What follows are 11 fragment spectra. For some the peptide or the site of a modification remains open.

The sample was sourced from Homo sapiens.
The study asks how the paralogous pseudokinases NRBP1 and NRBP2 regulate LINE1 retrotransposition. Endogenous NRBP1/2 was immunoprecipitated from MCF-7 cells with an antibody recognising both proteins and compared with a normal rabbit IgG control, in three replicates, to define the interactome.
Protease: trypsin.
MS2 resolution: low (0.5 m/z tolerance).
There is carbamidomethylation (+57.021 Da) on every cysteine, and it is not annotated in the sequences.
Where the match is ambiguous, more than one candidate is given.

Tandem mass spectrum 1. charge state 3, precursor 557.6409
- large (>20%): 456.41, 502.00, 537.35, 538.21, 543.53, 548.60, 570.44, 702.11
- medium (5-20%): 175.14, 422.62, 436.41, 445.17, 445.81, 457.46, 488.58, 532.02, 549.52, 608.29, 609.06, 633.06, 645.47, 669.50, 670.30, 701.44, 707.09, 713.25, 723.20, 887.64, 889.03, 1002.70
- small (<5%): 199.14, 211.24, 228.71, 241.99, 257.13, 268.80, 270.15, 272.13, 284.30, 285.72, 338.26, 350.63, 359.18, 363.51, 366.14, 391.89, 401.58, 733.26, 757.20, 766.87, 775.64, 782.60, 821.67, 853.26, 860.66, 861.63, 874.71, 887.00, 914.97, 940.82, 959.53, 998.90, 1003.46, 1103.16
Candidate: [+26.0157]-NEHRPASALVNPLAR
How sure: 80%
Alternative assignments: anything else (confidence 20%)
Peak assignments: 502.00 [b9^2+] | 456.41 [y4] | 570.44 [y5] | 701.44 [y13^2+] | 669.50 [y6] | 436.41 [b8-18^2+] | 608.29 [b11^2+] | 445.17 [b8^2+] | 633.06 [y12^2+] | 422.62 [y12^3+] | 670.30 [y6 iso1] | 1002.70 [b9] | 457.46 [y4 iso1] | 175.14 [y1] | 391.89 [y7^2+] | 782.60 [y7] | 359.18 [y3] | 270.15 [b2] | 285.72 [y5^2+]

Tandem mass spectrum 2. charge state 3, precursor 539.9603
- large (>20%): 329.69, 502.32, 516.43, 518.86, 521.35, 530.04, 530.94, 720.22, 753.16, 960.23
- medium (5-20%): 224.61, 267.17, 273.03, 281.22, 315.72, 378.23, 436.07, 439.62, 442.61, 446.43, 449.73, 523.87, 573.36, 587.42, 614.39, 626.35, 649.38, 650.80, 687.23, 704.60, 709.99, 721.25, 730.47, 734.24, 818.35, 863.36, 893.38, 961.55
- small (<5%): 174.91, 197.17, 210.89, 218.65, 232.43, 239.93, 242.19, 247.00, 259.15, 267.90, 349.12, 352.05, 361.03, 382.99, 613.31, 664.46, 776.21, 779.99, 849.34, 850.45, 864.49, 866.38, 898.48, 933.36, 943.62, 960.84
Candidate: LPRPPPPE[+14.0157]M[+15.9949]PESLK
How sure: 55%
Alternative assignments: LPRPPPPEM[+15.9949]PE[+14.0157]SLK (confidence 30%); anything else (confidence 15%)
Peak assignments for the leading candidate: 329.69 [b6^2+] | 502.32 [y13^3+] | 753.16 [y13^2+] | 960.23 [y8] | 720.22 [y6] | 449.73 [b8^2+] | 281.22 [b5^2+] | 863.36 [y7] | 704.60 [y12^2+] | 573.36 [y5] | 626.35 [y11^2+] | 378.23 [b7^2+] | 721.25 [y6 iso1] | 349.12 [b3-18] | 864.49 [y7 iso1] | 898.48 [b8] | 242.19 [y2-18]

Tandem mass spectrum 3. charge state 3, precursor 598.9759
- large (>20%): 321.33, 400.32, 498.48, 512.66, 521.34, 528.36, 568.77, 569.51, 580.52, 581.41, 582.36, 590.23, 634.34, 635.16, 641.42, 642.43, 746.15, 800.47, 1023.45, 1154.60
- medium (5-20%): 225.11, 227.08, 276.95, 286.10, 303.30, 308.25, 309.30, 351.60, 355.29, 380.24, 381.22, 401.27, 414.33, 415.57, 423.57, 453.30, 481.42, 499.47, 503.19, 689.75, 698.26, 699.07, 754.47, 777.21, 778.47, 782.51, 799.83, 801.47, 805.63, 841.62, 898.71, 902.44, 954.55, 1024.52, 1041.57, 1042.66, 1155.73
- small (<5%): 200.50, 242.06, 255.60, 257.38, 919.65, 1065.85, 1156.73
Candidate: [+26.0157]-DYASHLSPGSIIQPQR
How sure: 85%
Alternative assignments: anything else (confidence 15%)
Mods: an acetaldehyde adduct on the N-terminus
Mass error: -0.1 ppm
Residues whose order the peaks leave open: D1-Y2, A3-S7, Q15-R16
Peak assignments: 528.36 [y4] | 641.42 [y5] | 400.32 [y3] | 800.47 [b7] | 498.48 [y9^2+] | 634.34 [b12^2+] | 1154.60 [b11] | 521.34 [b10^2+] | 746.15 [y14^2+] | 1023.45 [b10-18] | 642.43 [y5 iso1] | 321.33 [y5^2+] | 698.26 [b13^2+] | 801.47 [b7 iso1] | 1024.52 [b10-18 iso1] | 1041.57 [b10] | 401.27 [y3 iso1] | 754.47 [y6] | 1155.73 [b11 iso1] | 898.71 [y8] | 841.62 [y7] | 954.55 [b9] | 303.30 [y2] | 1042.66 [b10 iso1]

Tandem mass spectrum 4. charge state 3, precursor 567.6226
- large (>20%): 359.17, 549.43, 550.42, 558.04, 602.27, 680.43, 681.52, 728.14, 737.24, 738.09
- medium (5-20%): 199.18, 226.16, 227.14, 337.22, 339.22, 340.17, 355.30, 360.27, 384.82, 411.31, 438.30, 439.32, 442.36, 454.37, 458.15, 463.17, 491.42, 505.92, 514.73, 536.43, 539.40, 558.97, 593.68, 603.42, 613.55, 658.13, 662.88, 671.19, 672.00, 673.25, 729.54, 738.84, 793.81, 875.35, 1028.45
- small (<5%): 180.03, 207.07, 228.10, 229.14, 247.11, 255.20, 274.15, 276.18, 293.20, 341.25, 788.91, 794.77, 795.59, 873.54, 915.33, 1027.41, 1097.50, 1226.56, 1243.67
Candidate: ARGLPWQSSDQDIAR with an M+1 precursor
How sure: 98%
Mods: none
Residues whose order the peaks leave open: A1-R2, G3-D10, I13-R15
Peak assignments: 737.24 [y13^2+] | 549.43 [b10^2+] | 728.14 [b13^2+ or y13-18^2+] | 359.17 [y3] | 602.27 [y5] | 360.27 [y3 iso1] | 671.19 [b12^2+] | 1226.56 [b11]

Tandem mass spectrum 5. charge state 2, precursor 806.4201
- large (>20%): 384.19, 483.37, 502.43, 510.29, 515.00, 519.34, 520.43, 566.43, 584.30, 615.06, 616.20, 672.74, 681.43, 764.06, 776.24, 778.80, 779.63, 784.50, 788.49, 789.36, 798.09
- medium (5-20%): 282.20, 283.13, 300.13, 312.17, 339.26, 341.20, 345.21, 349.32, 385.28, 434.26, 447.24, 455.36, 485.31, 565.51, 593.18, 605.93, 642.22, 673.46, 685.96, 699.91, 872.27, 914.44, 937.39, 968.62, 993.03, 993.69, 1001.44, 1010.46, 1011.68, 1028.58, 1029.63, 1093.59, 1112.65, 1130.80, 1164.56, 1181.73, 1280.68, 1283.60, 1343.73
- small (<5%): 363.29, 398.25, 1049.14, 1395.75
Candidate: [+26.0157]-IEDVTPIPSDSTRR
How sure: 40%
Alternative assignments: anything else (confidence 60%)
Peak assignments: 519.34 [y4] | 615.06 [y11^2+] | 672.74 [y12^2+] | 584.30 [b5] | 520.43 [y4 iso1] | 384.19 [b3] | 515.00 [y9^2+] | 681.43 [b6] | 483.37 [b4] | 566.43 [b5-18] | 605.93 [y11-18^2+] | 565.51 [y10^2+] | 455.36 [a4] | 1112.65 [y10-17] | 1343.73 [y12] | 1093.59 [b10] | 385.28 [b3 iso1] | 1028.58 [y9] | 914.44 [y8-17]

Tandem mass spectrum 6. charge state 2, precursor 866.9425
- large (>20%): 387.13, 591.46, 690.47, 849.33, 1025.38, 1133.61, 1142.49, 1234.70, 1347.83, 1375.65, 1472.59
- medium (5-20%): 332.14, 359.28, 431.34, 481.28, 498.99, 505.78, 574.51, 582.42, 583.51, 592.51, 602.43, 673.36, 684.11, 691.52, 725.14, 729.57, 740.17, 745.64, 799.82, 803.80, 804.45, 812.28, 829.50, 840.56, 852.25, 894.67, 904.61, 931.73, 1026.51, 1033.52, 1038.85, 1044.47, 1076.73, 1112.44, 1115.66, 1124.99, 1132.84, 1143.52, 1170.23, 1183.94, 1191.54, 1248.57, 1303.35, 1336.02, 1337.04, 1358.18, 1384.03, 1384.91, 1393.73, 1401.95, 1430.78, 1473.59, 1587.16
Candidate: [+26.0157]-EELTTGTATIVCVANK
How sure: 85%
Alternative assignments: anything else (confidence 15%)
Mods: an acetaldehyde adduct on the N-terminus
Mass error: -0.5 ppm
Residues whose order the peaks leave open: E1-E2, L3-T4, T7-A8, T9-I10, N15-K16
Peak assignments: 591.46 [y5] | 690.47 [y6] | 1234.70 [y12] | 1142.49 [b11] | 1133.61 [y11] | 1472.59 [b14] | 904.61 [y8] | 1143.52 [b11 iso1] | 1115.66 [y11-18] | 1473.59 [b14 iso1] | 829.50 [b8] | 1076.73 [y10] | 592.51 [y5 iso1] | 582.42 [b5-18] | 691.52 [y6 iso1] | 1401.95 [b13] | 431.34 [y4] | 673.36 [y6-17] | 1430.78 [y14-18] | 481.28 [b4-18] | 725.14 [y14^2+] | 332.14 [y3]

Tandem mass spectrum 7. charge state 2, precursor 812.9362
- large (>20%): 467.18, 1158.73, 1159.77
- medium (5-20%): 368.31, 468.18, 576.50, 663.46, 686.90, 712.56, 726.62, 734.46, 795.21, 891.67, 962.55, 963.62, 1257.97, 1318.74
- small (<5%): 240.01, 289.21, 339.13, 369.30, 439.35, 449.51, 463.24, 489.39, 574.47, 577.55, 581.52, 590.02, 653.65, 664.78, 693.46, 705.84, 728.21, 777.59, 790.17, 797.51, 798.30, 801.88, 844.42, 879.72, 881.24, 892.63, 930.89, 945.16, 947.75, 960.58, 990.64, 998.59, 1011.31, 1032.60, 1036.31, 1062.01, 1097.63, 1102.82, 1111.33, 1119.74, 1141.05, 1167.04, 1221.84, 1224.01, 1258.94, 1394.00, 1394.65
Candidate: [+26.0157]-GGVQVPAVDISSSLGGR
How sure: 90%
Mods: an acetaldehyde adduct on the N-terminus
Mass error: -0.1 ppm
Residues whose order the peaks leave open: G1-V3, P6-A7, D9-I10, S13-L14, G16-R17
Peak assignments: 1158.73 [y12] | 1159.77 [y12 iso1] | 467.18 [b5] | 368.31 [b4] | 891.67 [y9] | 468.18 [b5 iso1] | 1257.97 [y13] | 663.46 [y7] | 962.55 [b10] | 1318.74 [b14-18] | 963.62 [b10 iso1] | 576.50 [y6] | 734.46 [b8] | 489.39 [y5] | 693.46 [y14^2+] | 990.64 [y10] | 1258.94 [y13 iso1] | 892.63 [y9 iso1] | 1119.74 [b12-17] | 369.30 [b4 iso1] | 1394.00 [b15] | 1032.60 [b11-17] | 289.21 [y3]

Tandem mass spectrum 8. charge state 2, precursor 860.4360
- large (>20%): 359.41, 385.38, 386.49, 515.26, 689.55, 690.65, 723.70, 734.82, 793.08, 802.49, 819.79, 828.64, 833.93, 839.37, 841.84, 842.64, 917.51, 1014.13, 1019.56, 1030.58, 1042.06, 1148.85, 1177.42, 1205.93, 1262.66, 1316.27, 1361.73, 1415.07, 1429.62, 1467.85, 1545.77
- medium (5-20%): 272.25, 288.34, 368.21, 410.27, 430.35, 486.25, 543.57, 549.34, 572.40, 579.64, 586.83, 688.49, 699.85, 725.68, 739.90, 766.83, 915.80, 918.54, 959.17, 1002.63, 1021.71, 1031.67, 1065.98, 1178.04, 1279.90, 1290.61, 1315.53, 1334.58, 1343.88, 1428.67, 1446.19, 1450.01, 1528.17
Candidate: [+42.0106]-LLDMGETDLM[+15.9949]LAALR
How sure: 90%
Mods: acetylation on the N-terminus and oxidation on M10
Mass error: -0.5 ppm
Residues whose order the peaks leave open: L1-M4
Peak assignments: 1361.73 [b12] | 1019.56 [y9] | 1205.93 [y11] | 917.51 [b8] | 1030.58 [b9] | 1177.42 [b10] | 359.41 [y3] | 690.65 [y6] | 515.26 [b4] | 1148.85 [y10] | 1545.77 [b14] | 802.49 [b7] | 430.35 [y4] | 543.57 [y5] | 572.40 [b5] | 1290.61 [b11] | 1002.63 [y9-17 or a9] | 1031.67 [b9 iso1] | 288.34 [y2]

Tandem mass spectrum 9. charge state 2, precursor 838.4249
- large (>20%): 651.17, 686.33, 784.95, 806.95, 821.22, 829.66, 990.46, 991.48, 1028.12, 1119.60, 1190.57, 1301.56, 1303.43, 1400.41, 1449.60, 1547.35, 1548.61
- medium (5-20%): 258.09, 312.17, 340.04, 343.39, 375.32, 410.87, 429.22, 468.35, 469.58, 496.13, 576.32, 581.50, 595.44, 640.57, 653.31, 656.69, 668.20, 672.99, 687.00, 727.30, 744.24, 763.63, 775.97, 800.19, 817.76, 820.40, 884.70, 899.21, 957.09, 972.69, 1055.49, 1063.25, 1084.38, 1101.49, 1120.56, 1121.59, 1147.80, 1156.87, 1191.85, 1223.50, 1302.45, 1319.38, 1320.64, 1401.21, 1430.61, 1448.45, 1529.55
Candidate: KVEEAEPE[+14.0157]EFVVEK
How sure: 45%
Alternative assignments: KVEEAEPEE[+14.0157]FVVEK (confidence 45%)
Peak assignments for the leading candidate: 990.46 [y8] | 829.66 [prec-18^2+] | 991.48 [y8 iso1] | 686.33 [b6] | 1119.60 [y9] | 1190.57 [y10] | 1301.56 [b11] | 1448.45 [y12] | 468.35 [b4-18] | 258.09 [y2-18] | 1529.55 [b13] | 375.32 [y3] | 1055.49 [b9] | 1430.61 [y12-18] | 340.04 [b3-17] | 1302.45 [b11 iso1] | 1319.38 [y11] | 1101.49 [y9-18] | 668.20 [b6-18] | 1120.56 [y9 iso1]

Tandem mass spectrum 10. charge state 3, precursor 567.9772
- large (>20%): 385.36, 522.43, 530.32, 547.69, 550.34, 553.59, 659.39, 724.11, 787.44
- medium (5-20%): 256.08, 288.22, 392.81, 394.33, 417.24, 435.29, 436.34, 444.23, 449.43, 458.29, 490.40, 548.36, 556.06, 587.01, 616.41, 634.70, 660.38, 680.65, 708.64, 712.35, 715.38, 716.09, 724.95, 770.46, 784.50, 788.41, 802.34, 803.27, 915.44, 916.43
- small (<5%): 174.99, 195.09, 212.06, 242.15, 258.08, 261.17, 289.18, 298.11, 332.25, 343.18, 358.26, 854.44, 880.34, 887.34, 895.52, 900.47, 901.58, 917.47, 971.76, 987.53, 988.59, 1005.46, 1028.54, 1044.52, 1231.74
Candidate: [+26.0157]-TQSKPFSIQELELR
How sure: 80%
Alternative assignments: anything else (confidence 20%)
Peak assignments: 724.11 [y12^2+] | 659.39 [y5] | 787.44 [y6] | 522.43 [b9^2+] | 530.32 [y4] | 550.34 [b5-18] | 587.01 [b10^2+] | 660.38 [y5 iso1] | 458.29 [b8^2+] | 417.24 [y3] | 788.41 [y6 iso1] | 715.38 [b6] | 915.44 [b8] | 288.22 [y2] | 394.33 [y6^2+] | 680.65 [y11^2+] | 770.46 [y6-17] | 256.08 [b2] | 802.34 [b7] | 392.81 [b7-18^2+] | 616.41 [y10^2+] | 803.27 [b7 iso1] | 449.43 [b8-18^2+] | 916.43 [b8 iso1] | 343.18 [b3] | 358.26 [b6^2+] | 900.47 [y7] | 1231.74 [y10] | 987.53 [y8]

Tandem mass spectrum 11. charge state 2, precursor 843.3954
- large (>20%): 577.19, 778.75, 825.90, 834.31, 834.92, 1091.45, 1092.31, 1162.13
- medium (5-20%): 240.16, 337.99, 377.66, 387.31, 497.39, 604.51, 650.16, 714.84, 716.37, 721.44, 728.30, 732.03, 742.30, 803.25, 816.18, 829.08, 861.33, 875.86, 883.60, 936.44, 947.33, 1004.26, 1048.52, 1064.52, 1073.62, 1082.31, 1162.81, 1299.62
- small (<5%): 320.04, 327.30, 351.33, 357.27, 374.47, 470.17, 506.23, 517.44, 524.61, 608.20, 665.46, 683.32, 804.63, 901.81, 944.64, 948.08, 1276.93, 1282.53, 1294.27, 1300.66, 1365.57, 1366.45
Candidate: EKEHASGSGAQSE[+14.0157]AAGR
How sure: 90%
Mods: methylation on E13
Mass error: -0.1 ppm
Residues whose order the peaks leave open: H4-A5, S8-G9, A10-Q11, E13-R17
Peak assignments: 834.31 [prec-18^2+] | 1091.45 [y12] | 1092.31 [y12 iso1] | 577.19 [b5-18] | 778.75 [y16^2+] | 650.16 [y14^2+] | 604.51 [y6] | 1299.62 [y14] | 947.33 [y10] | 714.84 [y15^2+] | 387.31 [b3] | 803.25 [y8] | 721.44 [b7-18] | 1064.52 [b11-18] | 1082.31 [b11] | 1004.26 [y11] | 240.16 [b2-18] | 936.44 [b10-18] | 506.23 [b4-18] | 517.44 [y5] | 357.27 [y4-17] | 1282.53 [y14-17] | 1300.66 [y14 iso1] | 1365.57 [b14-18]